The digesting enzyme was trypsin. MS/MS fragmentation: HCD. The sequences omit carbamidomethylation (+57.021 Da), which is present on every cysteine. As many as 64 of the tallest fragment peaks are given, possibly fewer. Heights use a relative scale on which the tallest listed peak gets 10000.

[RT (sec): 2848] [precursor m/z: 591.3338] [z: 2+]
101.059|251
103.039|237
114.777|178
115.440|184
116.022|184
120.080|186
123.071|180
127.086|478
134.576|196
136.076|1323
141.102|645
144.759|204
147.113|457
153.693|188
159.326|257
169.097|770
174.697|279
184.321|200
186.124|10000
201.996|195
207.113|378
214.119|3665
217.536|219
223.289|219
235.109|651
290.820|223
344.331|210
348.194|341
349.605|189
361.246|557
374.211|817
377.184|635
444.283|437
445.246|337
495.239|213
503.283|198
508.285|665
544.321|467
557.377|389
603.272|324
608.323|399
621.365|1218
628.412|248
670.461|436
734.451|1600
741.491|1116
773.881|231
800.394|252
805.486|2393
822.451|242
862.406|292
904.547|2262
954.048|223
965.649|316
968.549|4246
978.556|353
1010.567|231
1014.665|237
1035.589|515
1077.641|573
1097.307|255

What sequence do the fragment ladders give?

Precursor (2+) at m/z 591.3338: neutral mass 1180.653 Da.

y series, C-terminal residue first, counted from water plus a proton (19.018):
y1 147.113: +128.095 = K
y3 361.246: +214.133 = perhaps L/I + T (order unknown)
y4 508.285: +147.039 = M(+15.99)
y5 621.365: +113.080 = L/I
y6 734.451: +113.086 = L/I
y7 805.486: +71.035 = A
y8 968.549: +163.063 = Y
Step from the last y ion to MH+: 213.11 = perhaps G + R, or N + V (order unknown)

b-ion ladder, read starting at the N-terminus, from a single proton (1.007):
b2 214.119: +213.112 = perhaps G + R, or N + V (order unknown)
b3 377.184: +163.065 = Y

What the steps support is [213.112]YALLM[Oxidation][214.133]K; they leave the rest open. L is written for L/I.

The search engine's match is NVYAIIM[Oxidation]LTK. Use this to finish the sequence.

213.112: NV, 213.111 by calculation
214.133: LT, 214.132 by calculation
Total: 1180.653 Da calculated, 1180.653 Da from the precursor.

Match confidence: 99%
Marked peaks:
136.076	imm Y
147.113	y1
186.124	a2
207.113	int YA-CO
214.119	b2
235.109	int YA
348.194	int YAI
361.246	y3
374.211	int IIM[Oxidation]
377.184	b3
444.283	y4-CH4SO
445.246	int AIIM[Oxidation]
508.285	y4
621.365	y5
734.451	y6
741.491	y7-CH4SO
805.486	y7
904.547	y8-CH4SO
968.549	y8